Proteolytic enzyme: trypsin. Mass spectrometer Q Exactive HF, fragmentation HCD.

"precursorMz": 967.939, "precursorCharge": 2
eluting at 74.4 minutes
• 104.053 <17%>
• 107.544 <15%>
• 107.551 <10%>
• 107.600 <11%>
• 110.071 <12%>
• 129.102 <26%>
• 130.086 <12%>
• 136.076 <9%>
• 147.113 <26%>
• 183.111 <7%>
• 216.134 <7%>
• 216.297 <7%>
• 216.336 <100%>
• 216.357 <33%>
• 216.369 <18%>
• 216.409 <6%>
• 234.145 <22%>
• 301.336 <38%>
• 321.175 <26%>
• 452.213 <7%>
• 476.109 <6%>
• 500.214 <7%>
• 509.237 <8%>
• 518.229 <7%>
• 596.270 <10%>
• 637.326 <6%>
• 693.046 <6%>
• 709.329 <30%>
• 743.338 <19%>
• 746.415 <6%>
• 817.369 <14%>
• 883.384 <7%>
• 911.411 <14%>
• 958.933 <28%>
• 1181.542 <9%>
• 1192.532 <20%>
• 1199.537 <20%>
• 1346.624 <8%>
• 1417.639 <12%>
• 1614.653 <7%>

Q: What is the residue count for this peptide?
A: Length: 19 residues.

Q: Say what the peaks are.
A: 147.113 (y_1 +K); 234.145 (y_2 +S); 321.175 (y_3 +S); 452.213 (y_4 +M); 509.237 (y_5 +G); 596.270 (y_6 +S); 743.338 (y_7 +F); 1199.537 (y_12); 1346.624 (y_13 +F); 1417.639 (y_14 +A); 709.329 (y_14^2); 817.369 (y_16^2 +TD); 911.411 (y_18^2 +GM); 518.229 (b_5); 1192.532 (b_12); 129.102 (y_1-H2O); 130.086 (y_1-NH3); 216.134 (y_2-H2O); 1181.542 (y_12-H2O); 500.214 (b_5-H2O); 958.933 (prec-H2O^2); 104.053 (imm(M))

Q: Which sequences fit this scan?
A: {"LGMTDAFGGRADFSGMSSK": "99%"}